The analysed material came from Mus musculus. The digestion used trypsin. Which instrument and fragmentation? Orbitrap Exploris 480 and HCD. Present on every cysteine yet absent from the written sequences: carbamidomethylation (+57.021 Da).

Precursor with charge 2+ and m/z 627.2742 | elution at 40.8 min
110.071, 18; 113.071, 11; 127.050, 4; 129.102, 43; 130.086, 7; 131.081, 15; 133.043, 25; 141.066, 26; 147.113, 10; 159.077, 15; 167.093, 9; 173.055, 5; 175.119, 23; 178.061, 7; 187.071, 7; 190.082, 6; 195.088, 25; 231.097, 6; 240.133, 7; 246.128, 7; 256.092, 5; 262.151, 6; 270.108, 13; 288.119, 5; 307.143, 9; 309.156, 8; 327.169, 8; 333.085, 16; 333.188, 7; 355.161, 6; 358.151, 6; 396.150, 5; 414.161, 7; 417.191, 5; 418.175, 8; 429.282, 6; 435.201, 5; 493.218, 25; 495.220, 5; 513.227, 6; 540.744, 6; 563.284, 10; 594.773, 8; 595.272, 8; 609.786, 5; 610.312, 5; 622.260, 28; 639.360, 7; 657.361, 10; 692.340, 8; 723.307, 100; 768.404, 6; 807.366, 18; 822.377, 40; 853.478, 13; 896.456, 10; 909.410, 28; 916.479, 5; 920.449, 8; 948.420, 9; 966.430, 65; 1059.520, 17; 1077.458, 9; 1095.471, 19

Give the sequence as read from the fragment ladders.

Precursor m/z 627.2742 at 2+ works out to 1252.534 Da neutral mass.

The y ladder begins at 19.018 (water plus a proton) and is read from the C-terminus:
y1 175.119: +156.101 = R
y2 262.151: +87.032 = S
y3 333.188: +71.037 = A
y4 493.218: +160.030 = C(+57.02)
y5 622.260: +129.042 = E
y6 723.307: +101.047 = T
y7 822.377: +99.070 = V
y8 909.410: +87.033 = S
y9 966.430: +57.020 = G
y10 1095.471: +129.041 = E
Last y ion to MH+: 158.07 = a gap that may be A + S, or G + T (this step gives no order)

b ladder (N-terminus first), start = proton (1.007):
b2 159.077: +158.070 = a gap that may be A + S, or G + T (this step gives no order)
b3 288.119: +129.042 = E

Partial sequence: [gap 158.070]EGSVTECASR.

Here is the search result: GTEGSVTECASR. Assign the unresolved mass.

158.070 = GT (calculated 158.069)
Calculated mass 1252.535 Da; observed 1252.534 Da.

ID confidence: 0.99
Fragment ions:
131.08,a2
133.04,immonium C(cam)
141.07,b2-H2O
159.08,b2
175.12,y1
187.07,int(EG)
231.10,int(TE)
262.15,y2
270.11,b3-H2O
288.12,b3
333.19,y3
414.16,b5-H2O
493.22,y4
513.23,b6-H2O
622.26,y5
723.31,y6
822.38,y7
909.41,y8
948.42,y9-H2O
966.43,y9
1077.46,y10-H2O
1095.47,y10